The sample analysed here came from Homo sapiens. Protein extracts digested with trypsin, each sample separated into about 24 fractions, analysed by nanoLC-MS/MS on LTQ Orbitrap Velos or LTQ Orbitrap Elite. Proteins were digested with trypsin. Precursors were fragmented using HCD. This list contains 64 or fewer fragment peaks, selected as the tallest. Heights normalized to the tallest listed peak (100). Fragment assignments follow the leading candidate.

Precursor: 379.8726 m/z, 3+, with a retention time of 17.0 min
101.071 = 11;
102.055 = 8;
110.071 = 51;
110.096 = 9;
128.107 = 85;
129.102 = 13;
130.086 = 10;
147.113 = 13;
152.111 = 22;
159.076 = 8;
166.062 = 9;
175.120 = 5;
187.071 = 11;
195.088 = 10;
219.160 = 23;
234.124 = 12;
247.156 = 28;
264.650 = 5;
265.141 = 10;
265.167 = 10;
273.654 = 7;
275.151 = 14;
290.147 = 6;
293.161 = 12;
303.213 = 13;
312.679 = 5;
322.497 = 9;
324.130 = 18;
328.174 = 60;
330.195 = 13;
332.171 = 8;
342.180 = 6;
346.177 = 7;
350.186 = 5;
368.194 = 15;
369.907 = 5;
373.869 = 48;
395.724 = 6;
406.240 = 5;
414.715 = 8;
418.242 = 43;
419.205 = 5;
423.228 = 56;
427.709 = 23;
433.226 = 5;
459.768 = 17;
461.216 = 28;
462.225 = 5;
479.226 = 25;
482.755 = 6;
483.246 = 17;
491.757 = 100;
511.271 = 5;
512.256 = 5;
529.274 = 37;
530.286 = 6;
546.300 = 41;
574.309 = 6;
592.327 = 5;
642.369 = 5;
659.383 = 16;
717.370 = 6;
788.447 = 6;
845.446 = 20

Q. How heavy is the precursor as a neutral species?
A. With 1.00728 as the proton mass, (m/z − 1.00728) × 3 = 1136.596 Da.

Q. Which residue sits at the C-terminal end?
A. The residue is lysine (K).

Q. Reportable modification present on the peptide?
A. Yes. Modification entry: acetylation on the N-terminus.

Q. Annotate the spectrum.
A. y1 +K (147.113); y2 +R (303.213); y2^2+ (152.111); y3 +D (418.242); y4 +Q (546.300); y4^2+ (273.654); y5 +L (659.383); y5^2+ (330.195); y7 +GE (845.446); y7^2+ (423.228); y8^2+ +H (491.757); y8^3+ (328.174); b2 +(ac)-LH (293.161); b3 +G (350.186); b4 +E (479.226); y1-H2O (129.102); y1-NH3 (130.086); y4-NH3 (529.274); y4-H2O^2+ (264.650); y4-NH3^2+ (265.141); y7-NH3^2+ (414.715); y8-H2O^2+ (482.755); y8-NH3^2+ (483.246); b2-H2O (275.151); b3-H2O (332.171); b4-H2O (461.216); a1 (128.107); a2 (265.167); precursor-H2O^3+ (373.869); internal GE-CO (159.076); internal GE (187.071); internal HG (195.088); internal HGE (324.130); imm. Q (101.071); imm. E (102.055); imm. H (110.071)

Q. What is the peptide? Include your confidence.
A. (ac)-LHGELQDRK 0.99